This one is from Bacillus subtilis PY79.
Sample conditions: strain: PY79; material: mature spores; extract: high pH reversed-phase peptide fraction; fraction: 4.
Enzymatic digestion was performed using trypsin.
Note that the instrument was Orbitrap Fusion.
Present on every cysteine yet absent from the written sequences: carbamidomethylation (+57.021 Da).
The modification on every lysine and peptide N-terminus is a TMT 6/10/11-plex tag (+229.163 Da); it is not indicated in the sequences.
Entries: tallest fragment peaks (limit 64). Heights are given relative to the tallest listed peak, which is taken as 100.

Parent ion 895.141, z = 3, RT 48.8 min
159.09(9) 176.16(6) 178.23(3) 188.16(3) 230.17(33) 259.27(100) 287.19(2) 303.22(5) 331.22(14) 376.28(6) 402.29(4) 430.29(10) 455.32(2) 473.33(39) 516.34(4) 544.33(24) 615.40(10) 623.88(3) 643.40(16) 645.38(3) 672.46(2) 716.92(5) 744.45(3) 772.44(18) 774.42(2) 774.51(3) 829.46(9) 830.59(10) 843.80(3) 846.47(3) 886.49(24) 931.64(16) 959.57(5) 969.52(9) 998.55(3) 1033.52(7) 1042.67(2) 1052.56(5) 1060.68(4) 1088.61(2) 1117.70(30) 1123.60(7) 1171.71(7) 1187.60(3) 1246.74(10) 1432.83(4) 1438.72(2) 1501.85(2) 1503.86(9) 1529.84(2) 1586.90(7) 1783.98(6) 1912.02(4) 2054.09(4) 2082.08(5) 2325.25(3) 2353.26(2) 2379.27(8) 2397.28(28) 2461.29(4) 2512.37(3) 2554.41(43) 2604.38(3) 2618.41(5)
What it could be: {"TVNVEGGM(ox)M(ox)AWEGETKPK": 0.99}
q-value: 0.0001
Protein: Putative sulfurtransferase YtwF (ytwF, O32072)
Residues: 85-102
Observed mass: 2682.401 Da
Order not fixed by the main ion series: none
Marked peaks: y2+ = 473.33 | intact tag = 230.17 | y6+ = 1117.70 | b3+ = 544.33 | b7+ = 886.49 | b5+ = 772.44 | b4+ = 643.40 | y4+ = 931.64 | b1+ = 331.22 | a4+ = 615.40 | y7+ = 1246.74 | y3+ = 830.59 | b2+ = 430.29 | b6+ = 829.46 | W immonium = 159.09 | b8-CH4SO+ = 969.52 | y9+ = 1503.86 | y10-CH4SO+ = 1586.90 | b8+ = 1033.52 | y1+ = 376.28 | y8++ = 716.92 | a1+ = 303.22 | y5+ = 1060.68 | a3+ = 516.34 | a2+ = 402.29 | y8+ = 1432.83 | a5+ = 744.45 | y7++ = 623.88 | int(GETK) = 645.38 | b10-CH4SO+ = 1187.60 | y2-H2O+ = 455.32 | y5-H2O+ = 1042.67